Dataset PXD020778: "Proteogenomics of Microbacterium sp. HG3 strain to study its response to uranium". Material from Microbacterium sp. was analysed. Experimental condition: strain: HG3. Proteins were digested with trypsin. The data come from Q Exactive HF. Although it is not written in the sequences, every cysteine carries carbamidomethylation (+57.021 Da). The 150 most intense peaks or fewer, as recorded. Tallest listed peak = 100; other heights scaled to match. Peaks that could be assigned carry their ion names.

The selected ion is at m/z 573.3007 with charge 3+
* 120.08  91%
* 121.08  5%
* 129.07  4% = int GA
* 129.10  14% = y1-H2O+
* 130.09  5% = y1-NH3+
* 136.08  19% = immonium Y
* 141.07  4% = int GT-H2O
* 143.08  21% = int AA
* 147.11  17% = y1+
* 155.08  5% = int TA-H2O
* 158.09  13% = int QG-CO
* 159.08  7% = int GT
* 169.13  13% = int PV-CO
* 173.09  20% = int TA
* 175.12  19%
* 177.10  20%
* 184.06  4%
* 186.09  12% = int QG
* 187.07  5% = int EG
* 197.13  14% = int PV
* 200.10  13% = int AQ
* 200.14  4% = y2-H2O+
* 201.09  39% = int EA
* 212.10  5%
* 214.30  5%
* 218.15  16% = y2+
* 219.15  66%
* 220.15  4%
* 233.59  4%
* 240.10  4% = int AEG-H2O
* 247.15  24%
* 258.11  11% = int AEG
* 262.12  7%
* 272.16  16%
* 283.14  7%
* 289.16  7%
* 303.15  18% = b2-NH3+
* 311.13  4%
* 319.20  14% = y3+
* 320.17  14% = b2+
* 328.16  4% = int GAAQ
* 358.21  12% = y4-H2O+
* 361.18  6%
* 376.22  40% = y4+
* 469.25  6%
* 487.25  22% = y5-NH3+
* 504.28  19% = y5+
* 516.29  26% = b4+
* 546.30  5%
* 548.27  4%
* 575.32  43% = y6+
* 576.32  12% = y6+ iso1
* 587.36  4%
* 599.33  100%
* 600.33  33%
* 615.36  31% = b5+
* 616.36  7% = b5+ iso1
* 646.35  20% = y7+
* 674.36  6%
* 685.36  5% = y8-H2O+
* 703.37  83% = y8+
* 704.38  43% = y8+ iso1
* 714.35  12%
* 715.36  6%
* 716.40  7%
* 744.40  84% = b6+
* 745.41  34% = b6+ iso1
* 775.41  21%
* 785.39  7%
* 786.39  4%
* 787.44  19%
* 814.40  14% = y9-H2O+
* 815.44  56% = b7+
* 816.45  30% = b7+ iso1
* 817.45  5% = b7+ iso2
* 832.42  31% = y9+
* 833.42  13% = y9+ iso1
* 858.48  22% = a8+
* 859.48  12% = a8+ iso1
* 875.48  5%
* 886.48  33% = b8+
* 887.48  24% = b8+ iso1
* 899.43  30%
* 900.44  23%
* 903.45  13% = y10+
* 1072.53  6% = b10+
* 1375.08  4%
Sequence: YRPVVEAAEGAAQGTAK
Confidence in the match: 0.99
Calculated monoisotopic mass: 1716.8795 Da | Precursor error: +0.4 ppm | Cleavages seen: 14 of 16 | Measured neutral mass: 1716.880 Da
Likely also present: VFNADPNVGGR, charge 2, m/z 573.29; its peaks: y1+ 175.12, b2+ 247.15, y3+ 289.16, b3+ 361.18, y6+ 599.33, y7+ 714.35, y8+ 785.39, y9+ 899.43